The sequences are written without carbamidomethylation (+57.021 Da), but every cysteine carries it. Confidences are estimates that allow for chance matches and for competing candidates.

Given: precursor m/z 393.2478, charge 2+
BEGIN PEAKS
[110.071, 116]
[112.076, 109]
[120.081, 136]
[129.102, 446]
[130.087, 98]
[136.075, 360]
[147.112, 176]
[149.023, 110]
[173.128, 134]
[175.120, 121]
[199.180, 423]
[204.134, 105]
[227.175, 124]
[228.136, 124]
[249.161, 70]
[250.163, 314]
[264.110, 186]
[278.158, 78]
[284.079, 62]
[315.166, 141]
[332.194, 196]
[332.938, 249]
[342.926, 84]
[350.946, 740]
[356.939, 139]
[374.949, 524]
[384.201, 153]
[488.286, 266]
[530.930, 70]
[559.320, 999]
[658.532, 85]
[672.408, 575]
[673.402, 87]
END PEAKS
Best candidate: ILAK(+27.99)QGK
Confidence in the match: 0.90
Precursor mass error: +0.5 ppm | Cleavages seen: 6 of 6 | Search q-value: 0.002 | From protein: Probable 2-methylcitrate dehydratase (PDH1, Q12428) | Protein positions: 337-343 | Observed mass: 784.481 Da
Identified fragments: {"559.320": "y(5)", "672.408": "y(6)", "129.102": "y(1)-H2O", "199.180": "a(2)", "488.286": "y(4)", "332.194": "y(3)", "147.112": "y(1)", "315.166": "y(3)-NH3", "227.175": "b(2)", "228.136": "internal AK(+27.99)", "204.134": "y(2)", "130.087": "y(1)-NH3"}

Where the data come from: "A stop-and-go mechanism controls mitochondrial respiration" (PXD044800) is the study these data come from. Derived from Saccharomyces cerevisiae. Experimental condition: material: mitochondria. For digestion, trypsin was used. Mass spectrometer used: Orbitrap Exploris 480.